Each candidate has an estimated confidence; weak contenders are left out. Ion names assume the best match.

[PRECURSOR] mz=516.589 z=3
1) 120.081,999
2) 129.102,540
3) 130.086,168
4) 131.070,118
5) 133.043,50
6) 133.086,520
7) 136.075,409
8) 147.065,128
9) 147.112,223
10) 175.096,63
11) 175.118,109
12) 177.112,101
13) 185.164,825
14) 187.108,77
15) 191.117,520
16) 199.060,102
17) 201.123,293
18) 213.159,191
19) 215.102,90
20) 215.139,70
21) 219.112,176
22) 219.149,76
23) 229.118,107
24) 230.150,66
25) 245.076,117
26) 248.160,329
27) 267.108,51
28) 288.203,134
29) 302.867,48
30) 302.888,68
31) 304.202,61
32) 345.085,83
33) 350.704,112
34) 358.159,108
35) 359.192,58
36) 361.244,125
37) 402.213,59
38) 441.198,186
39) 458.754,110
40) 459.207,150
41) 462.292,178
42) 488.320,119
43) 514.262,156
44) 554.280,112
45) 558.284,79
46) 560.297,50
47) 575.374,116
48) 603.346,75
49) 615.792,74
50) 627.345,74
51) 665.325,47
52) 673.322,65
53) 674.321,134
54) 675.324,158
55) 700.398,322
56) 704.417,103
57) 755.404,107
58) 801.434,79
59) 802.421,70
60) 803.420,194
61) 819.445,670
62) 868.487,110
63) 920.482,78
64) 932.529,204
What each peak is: 147.112 y1 +K | 248.160 y2 +T | 514.262 y4 +HE | 627.345 y5 +L | 755.404 y6 +Q | 868.487 y7 +L | 615.792 y10++ +DSC(+57.02) | 665.325 y11++ +V | 219.112 b2 +AF | 129.102 y1-H2O | 130.086 y1-NH3 | 230.150 y2-H2O | 359.192 y3-H2O | 191.117 a2 | 120.081 F immonium | 133.043 C(cam) immonium
Peptide: AFVDSC(+57.02)LQLHETK
Match confidence: confident, 99%
PTMs: carbamidomethylation on C6 | Molecular formula: C67H106N18O22S | Intensity explained: 33% | Backbone bonds with an ion: 8 of 12 | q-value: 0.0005 | Protein's organism: Mus musculus | Measured neutral mass: 1546.745 Da | Order taken from the database: A1-F2, D4-C6, H10-E11
Looks chimeric with: VLDELTLTK (2+), giving 213.159 b2 | 361.244 y3 | 462.292 y4 | 575.374 y5 | 704.417 y6 | 819.445 y7 | 932.529 y8

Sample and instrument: Sample origin: Mus musculus. The sample: genotype: wild type; treatment: IgG control pull-down. The digestion used trypsin. The mass spectrometer used was Q Exactive, with HCD as the fragmentation method.